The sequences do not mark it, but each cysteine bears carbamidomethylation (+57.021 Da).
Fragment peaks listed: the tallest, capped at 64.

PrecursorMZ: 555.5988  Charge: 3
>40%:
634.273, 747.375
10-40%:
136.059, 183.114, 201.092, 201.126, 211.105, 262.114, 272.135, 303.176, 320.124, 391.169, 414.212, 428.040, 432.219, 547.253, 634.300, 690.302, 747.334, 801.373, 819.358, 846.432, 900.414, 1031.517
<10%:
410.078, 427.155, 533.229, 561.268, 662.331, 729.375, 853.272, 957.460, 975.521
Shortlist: {"EVAEAW[Trp->Kynurenin]EVLSDEQR": "85%"}
Formula: C70H109N19O28
Calculated mass: 1663.7689 Da
Error: +3.4 ppm
Share of listed intensity explained: 61%
Protein match: Curved DNA-binding protein (cbpA, Q7AFV7)
Organism: Escherichia coli
Order not fixed by the main ion series: E1-W6, Q13-R14
Fragment ions: 303.18 [y2], 432.22 [y3], 547.25 [y4], 634.27 [y5], 747.38 [y6], 846.43 [y7], 690.30 [b6], 819.36 [b7], 1031.52 [b9], 414.21 [y3-H2O], 957.46 [y8-H2O], 211.11 [b2-H2O], 900.41 [b8-H2O], 201.13 [a2], 320.12 [internal W[Trp->Kynurenin]E]

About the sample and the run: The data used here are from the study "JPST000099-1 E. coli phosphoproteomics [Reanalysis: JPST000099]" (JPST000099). The sample was prepared from Escherichia coli. Experimental condition: extract: phosphopeptide enrichment. The enzyme used for digestion was trypsin. Data were collected on TripleTOF 5600.